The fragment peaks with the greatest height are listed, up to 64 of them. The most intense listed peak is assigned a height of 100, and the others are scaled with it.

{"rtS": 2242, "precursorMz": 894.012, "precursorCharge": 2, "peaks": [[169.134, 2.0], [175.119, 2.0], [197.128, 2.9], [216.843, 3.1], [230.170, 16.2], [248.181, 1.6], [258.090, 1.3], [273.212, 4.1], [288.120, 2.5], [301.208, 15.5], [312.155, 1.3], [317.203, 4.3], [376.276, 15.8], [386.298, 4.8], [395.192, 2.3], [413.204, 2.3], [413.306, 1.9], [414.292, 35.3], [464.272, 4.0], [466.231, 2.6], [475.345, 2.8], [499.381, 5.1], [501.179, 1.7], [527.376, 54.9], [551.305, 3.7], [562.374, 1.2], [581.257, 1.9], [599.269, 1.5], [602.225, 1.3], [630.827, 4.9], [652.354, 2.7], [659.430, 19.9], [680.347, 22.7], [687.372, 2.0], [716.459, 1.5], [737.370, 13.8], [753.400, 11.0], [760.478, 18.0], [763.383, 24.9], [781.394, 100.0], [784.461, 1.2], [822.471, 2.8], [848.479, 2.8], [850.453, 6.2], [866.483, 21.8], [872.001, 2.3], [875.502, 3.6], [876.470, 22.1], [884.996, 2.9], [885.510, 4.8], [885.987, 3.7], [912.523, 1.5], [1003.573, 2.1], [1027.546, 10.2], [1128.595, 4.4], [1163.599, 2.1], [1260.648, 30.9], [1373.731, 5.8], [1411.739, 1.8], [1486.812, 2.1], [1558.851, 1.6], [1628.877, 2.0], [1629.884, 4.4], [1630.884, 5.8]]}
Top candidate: [TMT6plex]-AILPC[Carbamidomethyl]QDTPSVK[TMT6plex], 0.99
Theoretical neutral mass: 1786.0065 Da
Intensity explained: 47%
Bonds covered: 11 of 11
Peak assignments: 230.170 whole tag | 258.090 PC[Carbamidomethyl] internal | 273.212 a1 | 301.208 b1 | 376.276 y1 | 386.298 a2 | 414.292 b2 | 475.345 y2 | 499.381 a3 | 501.179 PC[Carbamidomethyl]QD internal | 527.376 b3 | 562.374 y3 | 602.225 PC[Carbamidomethyl]QDT internal | 630.827 y9++ | 659.430 y4 | 687.372 y10++ | 760.478 y5 | 784.461 b5 | 875.502 y6 | 912.523 b6 | 1027.546 b7 | 1128.595 b8 | 1163.599 y8 | 1260.648 y9 | 1373.731 y10 | 1411.739 b11 | 1486.812 y11

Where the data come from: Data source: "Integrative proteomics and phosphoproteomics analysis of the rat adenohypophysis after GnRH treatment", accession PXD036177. The sample was sourced from Rattus norvegicus. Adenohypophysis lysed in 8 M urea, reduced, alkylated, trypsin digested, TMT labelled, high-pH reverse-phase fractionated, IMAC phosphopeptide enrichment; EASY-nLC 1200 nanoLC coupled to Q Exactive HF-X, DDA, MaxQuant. Recorded for this sample: material: adenohypophysis; multiplexed conditions: negative control and GnRH (gonadorelin) treated. Cleaved with trypsin. Which fragmentation method? HCD.